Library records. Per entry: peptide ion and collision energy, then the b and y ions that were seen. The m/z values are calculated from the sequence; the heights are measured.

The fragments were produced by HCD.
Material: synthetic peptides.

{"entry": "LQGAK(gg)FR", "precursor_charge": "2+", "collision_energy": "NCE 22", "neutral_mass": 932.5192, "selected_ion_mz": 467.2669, "peaks": [[175.12, 3, "y1"], [242.15, 45, "b2"], [299.17, 4, "b3"], [322.19, 3, "y2"], [346.70, 1, "y5++"], [370.21, 3, "b4"], [410.72, 20, "y6++"], [564.33, 5, "y3"], [612.35, 2, "b5"], [635.36, 5, "y4"], [692.38, 100, "y5"], [820.44, 3, "y6"]]}

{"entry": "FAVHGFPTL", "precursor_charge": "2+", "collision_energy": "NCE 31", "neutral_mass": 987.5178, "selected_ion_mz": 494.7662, "peaks": [[132.10, 52, "y1"], [219.11, 19, "b2"], [233.15, 18, "y2"], [330.17, 3, "b6++"], [330.20, 22, "y3"], [378.70, 5, "b7++"], [455.24, 15, "b4"], [512.26, 49, "b5"], [659.33, 100, "b6"], [756.38, 4, "b7"], [857.43, 6, "b8"]]}

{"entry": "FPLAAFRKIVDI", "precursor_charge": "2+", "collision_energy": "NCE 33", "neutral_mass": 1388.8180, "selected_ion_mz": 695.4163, "peaks": [[132.10, 4, "y1"], [245.13, 48, "b2"], [247.13, 14, "y2"], [346.20, 4, "y3"], [358.21, 16, "b3"], [429.25, 16, "b4"], [466.28, 10, "b8++"], [481.30, 2, "y8++"], [500.29, 6, "b5"], [516.81, 11, "y9++"], [522.82, 23, "b9++"], [572.36, 28, "b10++"], [573.36, 14, "y10++"], [587.38, 3, "y5"], [621.88, 100, "y11++"], [629.87, 38, "b11++"], [743.48, 5, "y6"], [803.46, 3, "b7"], [890.55, 19, "y7"], [931.55, 9, "b8"], [961.58, 38, "y8"], [1032.62, 74, "y9"], [1044.64, 10, "b9"], [1143.70, 5, "b10"], [1145.70, 55, "y10"], [1242.76, 9, "y11"]]}

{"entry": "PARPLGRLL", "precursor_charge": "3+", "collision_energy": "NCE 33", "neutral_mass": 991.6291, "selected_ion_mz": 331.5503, "peaks": [[132.10, 4, "y1"], [163.10, 2, "b3++"], [169.10, 5, "b2"], [245.19, 3, "y2"], [268.17, 1, "b5++"], [325.20, 3, "b3"], [334.73, 10, "y6++"], [374.73, 1, "b7++"], [401.29, 1, "y3"], [412.78, 8, "y7++"], [448.30, 100, "y8++"], [458.31, 22, "y4"], [571.39, 12, "y5"], [592.36, 1, "b6"], [668.45, 55, "y6"], [748.46, 1, "b7"]]}